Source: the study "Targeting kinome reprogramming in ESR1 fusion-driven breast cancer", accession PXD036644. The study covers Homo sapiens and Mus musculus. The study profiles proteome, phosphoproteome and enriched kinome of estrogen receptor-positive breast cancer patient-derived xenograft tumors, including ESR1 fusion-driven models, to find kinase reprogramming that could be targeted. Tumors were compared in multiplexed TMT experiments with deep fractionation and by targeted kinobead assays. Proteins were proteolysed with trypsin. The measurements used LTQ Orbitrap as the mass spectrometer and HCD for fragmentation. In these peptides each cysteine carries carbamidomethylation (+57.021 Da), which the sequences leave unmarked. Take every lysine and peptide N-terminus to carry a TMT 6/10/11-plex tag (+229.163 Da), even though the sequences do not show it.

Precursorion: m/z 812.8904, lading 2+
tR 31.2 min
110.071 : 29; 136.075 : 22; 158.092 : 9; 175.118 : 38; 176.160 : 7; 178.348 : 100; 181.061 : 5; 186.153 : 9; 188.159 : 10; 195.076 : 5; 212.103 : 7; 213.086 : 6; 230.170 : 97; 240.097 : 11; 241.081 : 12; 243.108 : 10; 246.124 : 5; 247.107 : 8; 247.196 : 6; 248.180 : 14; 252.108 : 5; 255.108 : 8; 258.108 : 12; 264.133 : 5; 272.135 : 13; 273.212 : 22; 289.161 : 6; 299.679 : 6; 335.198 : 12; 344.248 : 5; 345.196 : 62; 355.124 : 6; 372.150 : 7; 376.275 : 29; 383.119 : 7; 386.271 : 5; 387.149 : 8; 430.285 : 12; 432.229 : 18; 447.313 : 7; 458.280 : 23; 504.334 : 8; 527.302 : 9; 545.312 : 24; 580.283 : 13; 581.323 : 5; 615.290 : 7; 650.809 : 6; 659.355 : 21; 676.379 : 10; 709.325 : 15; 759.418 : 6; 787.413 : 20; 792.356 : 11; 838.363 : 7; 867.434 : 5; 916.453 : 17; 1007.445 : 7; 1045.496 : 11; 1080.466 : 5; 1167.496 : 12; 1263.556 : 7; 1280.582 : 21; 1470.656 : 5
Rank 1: DLSNQEEQYNR [0.99]
Modifications: only the fixed ones | Monoisotopic mass: 1623.7692 Da | Matched intensity: 52% | Neutral mass: 1623.766 Da
Peak identities:
110.071 : 29 n/a; 136.075 : 22 Imm-Y; 158.092 : 9 y1-NH3; 175.118 : 38 y1; 176.160 : 7 n/a; 178.348 : 100 n/a; 181.061 : 5 n/a; 186.153 : 9 n/a; 188.159 : 10 n/a; 195.076 : 5 n/a; 212.103 : 7 n/a; 213.086 : 6 n/a; 230.170 : 97 tag ion; 240.097 : 11 n/a; 241.081 : 12 n/a; 243.108 : 10 n/a; 246.124 : 5 n/a; 247.107 : 8 n/a; 247.196 : 6 n/a; 248.180 : 14 n/a; 252.108 : 5 n/a; 255.108 : 8 n/a; 258.108 : 12 n/a; 264.133 : 5 n/a; 272.135 : 13 y2-NH3; 273.212 : 22 n/a; 289.161 : 6 y2; 299.679 : 6 n/a; 335.198 : 12 n/a; 344.248 : 5 n/a; 345.196 : 62 b1; 355.124 : 6 n/a; 372.150 : 7 int(NQE); 376.275 : 29 n/a; 383.119 : 7 n/a; 386.271 : 5 n/a; 387.149 : 8 int(QEE); 430.285 : 12 a2; 432.229 : 18 n/a; 447.313 : 7 n/a; 458.280 : 23 b2; 504.334 : 8 n/a; 527.302 : 9 b3-H2O; 545.312 : 24 b3; 580.283 : 13 y4; 581.323 : 5 n/a; 615.290 : 7 n/a; 650.809 : 6 n/a; 659.355 : 21 b4; 676.379 : 10 n/a; 709.325 : 15 y5; 759.418 : 6 a5; 787.413 : 20 b5; 792.356 : 11 n/a; 838.363 : 7 y6; 867.434 : 5 n/a; 916.453 : 17 b6; 1007.445 : 7 n/a; 1045.496 : 11 b7; 1080.466 : 5 y8; 1167.496 : 12 y9; 1263.556 : 7 y10-NH3; 1280.582 : 21 y10; 1470.656 : 5 n/a